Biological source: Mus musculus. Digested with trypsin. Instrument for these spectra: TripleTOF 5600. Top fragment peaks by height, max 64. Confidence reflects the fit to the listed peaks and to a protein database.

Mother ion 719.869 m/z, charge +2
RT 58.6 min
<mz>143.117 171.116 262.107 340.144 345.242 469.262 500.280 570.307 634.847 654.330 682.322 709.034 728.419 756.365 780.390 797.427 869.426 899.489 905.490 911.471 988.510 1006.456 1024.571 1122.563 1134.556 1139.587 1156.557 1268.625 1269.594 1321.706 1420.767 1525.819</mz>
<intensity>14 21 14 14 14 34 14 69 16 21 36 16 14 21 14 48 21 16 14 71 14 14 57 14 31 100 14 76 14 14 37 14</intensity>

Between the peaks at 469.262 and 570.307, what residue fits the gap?
Subtraction gives 101.045, which matches the residue mass of threonine (T) (101.048).

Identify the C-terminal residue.
Arginine, symbol R.

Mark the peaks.
469.262: y3; 570.307: y4; 797.427: y6; 911.471: y7; 1024.571: y8; 1139.587: y9; 1268.625: y10; 171.116: b2; 756.365: b7; 869.426: b8; 780.390: y6-NH3; 1122.563: y9-NH3; 143.117: a2

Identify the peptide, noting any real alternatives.
AVEDLNNLTFFR (prob. 99%)

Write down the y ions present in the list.
y3, y4, y6, y7, y8, y9 and y10.

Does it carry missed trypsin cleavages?
Zero.

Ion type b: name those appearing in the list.
b2, b7 and b8.

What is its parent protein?
Cytochrome P450 4A14 (Cyp4a14, O35728), residues 217 to 228.